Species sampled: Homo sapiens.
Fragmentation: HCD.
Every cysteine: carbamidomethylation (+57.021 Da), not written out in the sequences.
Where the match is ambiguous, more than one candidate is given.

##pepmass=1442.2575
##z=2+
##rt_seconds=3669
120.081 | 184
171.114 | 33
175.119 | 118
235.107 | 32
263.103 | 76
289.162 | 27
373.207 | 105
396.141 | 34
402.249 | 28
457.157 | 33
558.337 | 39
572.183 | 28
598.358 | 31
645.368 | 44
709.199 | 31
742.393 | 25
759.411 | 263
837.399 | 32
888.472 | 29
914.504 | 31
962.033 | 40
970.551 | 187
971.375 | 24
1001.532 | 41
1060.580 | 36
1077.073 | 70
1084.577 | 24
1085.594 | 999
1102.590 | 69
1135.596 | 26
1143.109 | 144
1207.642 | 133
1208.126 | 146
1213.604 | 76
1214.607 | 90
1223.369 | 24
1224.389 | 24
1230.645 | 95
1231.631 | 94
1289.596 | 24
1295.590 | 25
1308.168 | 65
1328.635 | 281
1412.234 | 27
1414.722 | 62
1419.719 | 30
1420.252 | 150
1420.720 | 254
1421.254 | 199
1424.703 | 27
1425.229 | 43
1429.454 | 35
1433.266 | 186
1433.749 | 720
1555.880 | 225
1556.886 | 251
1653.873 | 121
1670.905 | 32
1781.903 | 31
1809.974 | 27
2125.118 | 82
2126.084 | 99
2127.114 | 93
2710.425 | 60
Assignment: AVVAEEDTELRDLLVQTLENSGVLNR, secure, 99%
Modifications: none | Monoisotopic mass: 2882.4985 Da | Precursor mass error: +0.7 ppm | Intensity explained: 67% | Protein: Centrosomal protein 43 (CEP43, O95684) | Species: Homo sapiens | Residues the ladder does not order: A1-V2, V3-E5, T8-E9, L10-R11, L13-V15, L18-E19, G22-V23
Peak assignments: y1 = 175.119, y2 = 289.162, y3 = 402.249, y5 = 558.337, y6 = 645.368, y7 = 759.411, y9 = 1001.532, y10 = 1102.590, y11 = 1230.645, y14 = 1555.880, y15 = 1670.905, y17 2+ = 970.551, y19 2+ = 1085.594, y20 2+ = 1143.109, y21 2+ = 1207.642, b2 = 171.114, b11 = 1213.604, b12 = 1328.635, b15 = 1653.873, b19 = 2125.118, y7-NH3 = 742.393, y10-H2O = 1084.577, y16-NH3 = 1809.974, y17-NH3 2+ = 962.033, y19-NH3 2+ = 1077.073, b13-NH3 = 1424.703, precursor-H2O 2+ = 1433.266, precursor-NH3 2+ = 1433.749, b11 iso1 = 1214.607, y14 iso1 = 1556.886